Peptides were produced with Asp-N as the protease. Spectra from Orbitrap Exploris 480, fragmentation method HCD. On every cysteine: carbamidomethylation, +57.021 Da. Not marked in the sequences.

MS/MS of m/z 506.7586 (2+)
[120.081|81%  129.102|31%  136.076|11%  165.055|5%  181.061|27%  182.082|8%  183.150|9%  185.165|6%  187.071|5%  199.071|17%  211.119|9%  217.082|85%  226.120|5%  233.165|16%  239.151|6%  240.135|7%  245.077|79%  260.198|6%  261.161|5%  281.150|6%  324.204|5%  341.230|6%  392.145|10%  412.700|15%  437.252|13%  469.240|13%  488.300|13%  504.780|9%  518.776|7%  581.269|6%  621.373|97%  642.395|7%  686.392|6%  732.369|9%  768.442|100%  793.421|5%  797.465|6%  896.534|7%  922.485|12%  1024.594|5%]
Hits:
#1 DEFLARVY, 99%
Mods: none | Theoretical neutral mass: 1011.5025 Da | Precursor mass error: +0.1 ppm | Backbone bonds with an ion: 5 of 7 | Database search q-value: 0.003 | Neutral mass: 1011.503 Da | Termini: one end was not made by the enzyme
Identified fragments:
120.081	immonium F
136.076	immonium Y
182.082	y1
217.082	a2
233.165	internal-FL-CO
245.077	b2
261.161	internal-FL
281.150	y2
341.230	internal-LAR
392.145	b3
437.252	y3
488.300	internal-FLAR
621.373	y5
732.369	b6
768.442	y6